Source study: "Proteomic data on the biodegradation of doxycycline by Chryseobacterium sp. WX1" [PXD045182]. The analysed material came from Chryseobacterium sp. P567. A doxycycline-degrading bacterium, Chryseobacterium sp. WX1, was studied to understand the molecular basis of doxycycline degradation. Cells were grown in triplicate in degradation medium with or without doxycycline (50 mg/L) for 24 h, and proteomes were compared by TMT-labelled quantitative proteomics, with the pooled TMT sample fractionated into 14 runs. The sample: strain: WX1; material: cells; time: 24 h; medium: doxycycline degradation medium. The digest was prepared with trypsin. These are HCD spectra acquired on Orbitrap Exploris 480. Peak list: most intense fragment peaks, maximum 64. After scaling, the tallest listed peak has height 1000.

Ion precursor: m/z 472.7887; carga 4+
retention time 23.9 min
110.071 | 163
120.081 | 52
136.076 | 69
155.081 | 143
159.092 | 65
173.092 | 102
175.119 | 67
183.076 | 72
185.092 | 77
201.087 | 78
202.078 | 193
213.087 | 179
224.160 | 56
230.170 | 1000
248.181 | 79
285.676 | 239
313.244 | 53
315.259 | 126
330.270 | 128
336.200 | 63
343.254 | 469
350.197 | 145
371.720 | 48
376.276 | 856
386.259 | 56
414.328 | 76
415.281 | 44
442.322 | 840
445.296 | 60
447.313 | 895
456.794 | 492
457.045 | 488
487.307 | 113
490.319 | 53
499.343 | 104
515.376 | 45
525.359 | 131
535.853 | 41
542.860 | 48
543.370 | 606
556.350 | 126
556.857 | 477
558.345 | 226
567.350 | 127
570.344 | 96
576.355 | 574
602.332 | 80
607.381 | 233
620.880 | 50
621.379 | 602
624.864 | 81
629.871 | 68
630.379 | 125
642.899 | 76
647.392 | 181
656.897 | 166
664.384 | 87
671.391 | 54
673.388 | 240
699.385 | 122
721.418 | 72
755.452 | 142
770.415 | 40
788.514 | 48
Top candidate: [TMT6plex]-LVTPDK[TMT6plex]EAEAK[TMT6plex]
P(correct): 99%
Precursor mass error: -1.5 ppm
Share of listed intensity explained: 71%
Bonds covered: 10 of 10
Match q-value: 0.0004
Precursor neutral mass: 1887.126 Da
Stretches of unproven order: none
What each peak is:
- 230.170: whole tag
- 447.313: y2
- 376.276: y1
- 442.322: b2
- 543.370: b3
- 621.379: b7++
- 576.355: y3
- 556.857: b6++
- 343.254: b1
- 673.388: y8++
- 558.345: y3-H2O
- 647.392: y4
- 213.087: internal PD
- 656.897: b8++
- 755.452: b5
- 525.359: b3-H2O
- 567.350: y6++
- 315.259: a1
- 699.385: internal PDK[TMT6plex]E
- 487.307: internal K[TMT6plex]E
- 173.092: internal EA-CO
- 570.344: internal PDK[TMT6plex]
- 664.384: y8-H2O++
- 624.864: y7++
- 602.332: internal DK[TMT6plex]E
- 201.087: internal EA
- 185.092: internal PD-CO
- 414.328: a2
- 183.076: internal EA-H2O
- 721.418: b9++
- 224.160: y2++
- 671.391: internal TPDK[TMT6plex]
- 515.376: a3